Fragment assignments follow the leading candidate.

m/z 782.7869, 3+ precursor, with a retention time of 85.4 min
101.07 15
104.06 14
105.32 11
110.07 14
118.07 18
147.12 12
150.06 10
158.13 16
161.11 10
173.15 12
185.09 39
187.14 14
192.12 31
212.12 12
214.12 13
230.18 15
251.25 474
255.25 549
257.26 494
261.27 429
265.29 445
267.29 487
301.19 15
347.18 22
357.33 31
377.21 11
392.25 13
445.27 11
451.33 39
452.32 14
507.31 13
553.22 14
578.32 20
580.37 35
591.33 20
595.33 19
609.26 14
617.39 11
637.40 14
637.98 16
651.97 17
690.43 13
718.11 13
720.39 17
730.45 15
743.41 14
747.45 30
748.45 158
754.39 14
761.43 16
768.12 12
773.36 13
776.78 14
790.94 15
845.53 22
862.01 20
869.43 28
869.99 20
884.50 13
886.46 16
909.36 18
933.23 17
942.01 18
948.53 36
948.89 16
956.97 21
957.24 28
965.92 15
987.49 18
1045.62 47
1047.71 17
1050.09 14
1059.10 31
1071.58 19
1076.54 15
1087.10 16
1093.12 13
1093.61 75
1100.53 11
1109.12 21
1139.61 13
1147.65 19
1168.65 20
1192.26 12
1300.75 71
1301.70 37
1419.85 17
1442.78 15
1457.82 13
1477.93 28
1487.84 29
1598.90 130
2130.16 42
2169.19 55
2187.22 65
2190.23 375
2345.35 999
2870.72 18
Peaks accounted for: 101.07 is imm. Q, 392.25 is b1, 445.27 is b2-H2O, 580.37 is y2, 730.45 is y4-H2O, 743.41 is b8^2+, 748.45 is y4, 754.39 is b4, 776.78 is parent-H2O^3+, 790.94 is b9-H2O^2+, 869.43 is b5, 948.53 is b12^2+, 1045.62 is y7, 1477.93 is y8, 1598.90 is b9
Best candidate: (+304.21)-SAYQDK(+304.21)PSLPAEK(+304.21)
Estimated confidence: 90%
Theoretical neutral mass: 2345.3412 Da; Mass error: -1.0 ppm; Share of listed intensity explained: 9%; Bonds covered: 8 of 12; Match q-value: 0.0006; Neutral mass: 2345.339 Da

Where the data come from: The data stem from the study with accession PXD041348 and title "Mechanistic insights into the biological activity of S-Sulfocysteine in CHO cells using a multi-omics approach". Biological source: Cricetulus griseus. The sample: run type: fraction series; strain: CHO-K1 GS; material: cells; extract: tryptic peptides, high pH reversed-phase fraction; fraction: fraction 3. Proteolytic enzyme: trypsin. Instrument: timsTOF Pro.